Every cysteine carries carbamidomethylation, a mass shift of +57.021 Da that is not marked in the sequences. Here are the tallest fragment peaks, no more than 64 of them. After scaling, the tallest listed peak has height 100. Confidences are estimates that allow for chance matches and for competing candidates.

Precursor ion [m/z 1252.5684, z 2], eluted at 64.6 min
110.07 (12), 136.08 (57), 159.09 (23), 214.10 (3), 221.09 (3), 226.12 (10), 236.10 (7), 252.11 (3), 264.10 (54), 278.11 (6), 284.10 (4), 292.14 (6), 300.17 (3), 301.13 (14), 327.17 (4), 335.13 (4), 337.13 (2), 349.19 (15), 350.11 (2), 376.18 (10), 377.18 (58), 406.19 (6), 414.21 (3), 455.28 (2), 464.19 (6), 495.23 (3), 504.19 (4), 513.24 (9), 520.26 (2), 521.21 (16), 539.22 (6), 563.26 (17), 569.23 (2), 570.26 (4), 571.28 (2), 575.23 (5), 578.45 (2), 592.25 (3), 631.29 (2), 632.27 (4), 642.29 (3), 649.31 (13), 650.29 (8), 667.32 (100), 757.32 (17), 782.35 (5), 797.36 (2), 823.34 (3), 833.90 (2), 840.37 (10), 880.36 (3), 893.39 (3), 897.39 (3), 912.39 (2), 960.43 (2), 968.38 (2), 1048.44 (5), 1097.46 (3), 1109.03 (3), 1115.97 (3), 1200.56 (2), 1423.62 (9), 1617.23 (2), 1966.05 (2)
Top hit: (carb)-GYIWNYGAIPQTWEDPGHNDK (99%)
PTMs: carbamylation on the N-terminus | Calculated mass: 2503.1193 Da | Error: +1.2 ppm | Cleavages seen: 12 of 20 | Source protein: Inorganic pyrophosphatase (PPA1, Q15181) | Organism: Homo sapiens | Precursor neutral mass: 2503.122 Da | Order not fixed by the main ion series: G1-Y2, N5-Y6, A8-I9, P10-T12, W13-E14, N19-K21
Peak labels:
| m/z | ion |
|---|---|
| 667.32 | y6 |
| 377.18 | b3 |
| 136.08 | imm. Y |
| 264.10 | b2 |
| 159.09 | imm. W |
| 563.26 | b4 |
| 757.32 | PQTWED internal |
| 521.21 | WNYG internal |
| 349.19 | a3 |
| 301.13 | WN internal |
| 649.31 | y6-18 |
| 110.07 | imm. H |
| 226.12 | PQ internal |
| 376.18 | y3 |
| 840.37 | b6 |
| 1423.62 | y12 |
| 513.24 | y4 |
| 650.29 | y6-17 |
| 236.10 | a2 |
| 292.14 | PGH internal |
| 278.11 | NY internal |
| 464.19 | WNY internal |
| 782.35 | y7 |
| 570.26 | y5 |
| 335.13 | NYG internal |
| 327.17 | PQT internal |
| 300.17 | IW internal |
| 414.21 | IWN internal |
| 823.34 | b6-17 |
| 1097.46 | y9 |
| 897.39 | b7 |
| 221.09 | YG internal |
| 880.36 | b7-17 |
| 252.11 | HN internal |
| 642.29 | PQTWE internal |
| 495.23 | y4-18 |

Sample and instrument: Derived from Homo sapiens. Sample conditions: clinical group: histologically normal; time: adult; material: monocytes; extract: basic reversed-phase peptide fractionation; method: basic reversed-phase fractionation, LTQ Orbitrap Velos; fraction: 21. Protein digestion was performed with trypsin. Fragmentation mode: HCD.